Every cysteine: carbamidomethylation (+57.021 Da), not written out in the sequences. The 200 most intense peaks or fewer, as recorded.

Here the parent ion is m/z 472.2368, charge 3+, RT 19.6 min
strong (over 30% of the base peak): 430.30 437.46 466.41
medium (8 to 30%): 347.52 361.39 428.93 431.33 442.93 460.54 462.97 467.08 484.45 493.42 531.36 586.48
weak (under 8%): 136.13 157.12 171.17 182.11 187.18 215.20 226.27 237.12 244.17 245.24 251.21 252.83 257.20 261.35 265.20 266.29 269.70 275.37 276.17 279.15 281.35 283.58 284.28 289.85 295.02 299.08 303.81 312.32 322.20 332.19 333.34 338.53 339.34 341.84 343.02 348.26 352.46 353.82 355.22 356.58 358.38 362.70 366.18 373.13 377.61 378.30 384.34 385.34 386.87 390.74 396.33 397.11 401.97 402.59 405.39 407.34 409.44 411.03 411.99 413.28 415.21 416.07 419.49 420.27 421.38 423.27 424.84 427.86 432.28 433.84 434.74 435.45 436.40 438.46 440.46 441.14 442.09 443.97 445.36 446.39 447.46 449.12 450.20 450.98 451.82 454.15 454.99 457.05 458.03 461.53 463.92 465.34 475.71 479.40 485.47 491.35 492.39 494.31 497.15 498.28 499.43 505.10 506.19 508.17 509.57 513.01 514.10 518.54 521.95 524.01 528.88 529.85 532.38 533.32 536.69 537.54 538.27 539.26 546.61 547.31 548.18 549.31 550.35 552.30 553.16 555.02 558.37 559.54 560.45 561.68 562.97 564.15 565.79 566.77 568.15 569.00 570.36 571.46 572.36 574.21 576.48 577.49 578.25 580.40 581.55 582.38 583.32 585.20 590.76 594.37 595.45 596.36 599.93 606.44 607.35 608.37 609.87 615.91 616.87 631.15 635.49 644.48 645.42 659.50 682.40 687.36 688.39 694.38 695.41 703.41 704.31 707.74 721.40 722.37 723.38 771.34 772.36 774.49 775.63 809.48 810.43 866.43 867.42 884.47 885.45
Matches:
* ALHQVGDYTGEPK, 99%
Modified residues: none; Molecular formula: C62H95N17O21; Mass error: -0.2 ppm; Matched intensity: 41%; Cleavages seen: 7 of 12; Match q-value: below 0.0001; Order taken from the database: A1-L2, H3-V5, G10-E11, P12-K13
Ions assigned: 244.17 is y2 | 347.52 is y6^2 | 361.39 is b7^2 | 430.30 is y4 | 431.33 is y4+i | 442.93 is b8^2 | 466.41 is p-18^3 | 484.45 is b9-18^2 | 493.42 is b9^2 | 531.36 is y5 or b5-18 | 549.31 is b5 | 550.35 is b5+i | 586.48 is b11^2 | 606.44 is b6 | 615.91 is y11^2 | 694.38 is y6 | 695.41 is y6+i | 721.40 is b7 | 722.37 is b7+i | 809.48 is y7 | 810.43 is y7+i | 884.47 is b8 | 885.45 is b8+i

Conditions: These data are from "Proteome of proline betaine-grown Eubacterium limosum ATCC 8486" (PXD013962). The sample was prepared from Eubacterium limosum. Sample details: strain: ATCC 8486; material: cells; medium: defined medium with 50 mM proline betaine; treatment: growth substrate proline betaine. Cleaved with trypsin. MS/MS acquired on Orbitrap Fusion. Fragment tolerance: 0.5 m/z.